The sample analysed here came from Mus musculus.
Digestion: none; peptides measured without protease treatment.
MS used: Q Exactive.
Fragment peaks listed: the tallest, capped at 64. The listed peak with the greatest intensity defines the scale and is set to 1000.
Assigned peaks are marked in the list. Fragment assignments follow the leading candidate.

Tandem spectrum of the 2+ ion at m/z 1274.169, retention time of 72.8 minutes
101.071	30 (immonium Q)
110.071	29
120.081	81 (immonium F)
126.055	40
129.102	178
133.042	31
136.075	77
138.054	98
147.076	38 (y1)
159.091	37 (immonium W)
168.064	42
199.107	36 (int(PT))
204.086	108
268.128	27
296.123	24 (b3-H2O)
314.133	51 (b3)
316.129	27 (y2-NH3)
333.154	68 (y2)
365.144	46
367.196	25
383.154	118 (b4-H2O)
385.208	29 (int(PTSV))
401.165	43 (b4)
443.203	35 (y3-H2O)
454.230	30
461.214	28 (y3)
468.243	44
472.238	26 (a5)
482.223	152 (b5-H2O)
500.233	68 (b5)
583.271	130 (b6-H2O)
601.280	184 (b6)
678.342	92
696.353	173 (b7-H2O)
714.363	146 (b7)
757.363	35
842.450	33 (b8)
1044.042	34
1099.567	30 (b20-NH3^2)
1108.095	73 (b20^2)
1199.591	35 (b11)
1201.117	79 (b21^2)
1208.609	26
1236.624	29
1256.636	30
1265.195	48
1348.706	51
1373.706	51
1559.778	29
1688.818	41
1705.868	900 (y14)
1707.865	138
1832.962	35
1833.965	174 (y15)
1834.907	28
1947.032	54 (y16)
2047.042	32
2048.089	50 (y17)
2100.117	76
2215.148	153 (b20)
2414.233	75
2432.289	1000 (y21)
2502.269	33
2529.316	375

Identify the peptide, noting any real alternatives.
DPTSVTLKPMEIRTFLASVQWQ (secure, 99%)

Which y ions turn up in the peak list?
y1, y2, y3, y14, y15, y16, y17 and y21.

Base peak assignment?
The ion at m/z 2432.289 is y21, corresponding to the last 21 residues (PTSVTLKPMEIRTFLASVQWQ), charge 1+.

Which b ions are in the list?
b3, b4, b5, b6, b7, b8, b11, b20 and b21.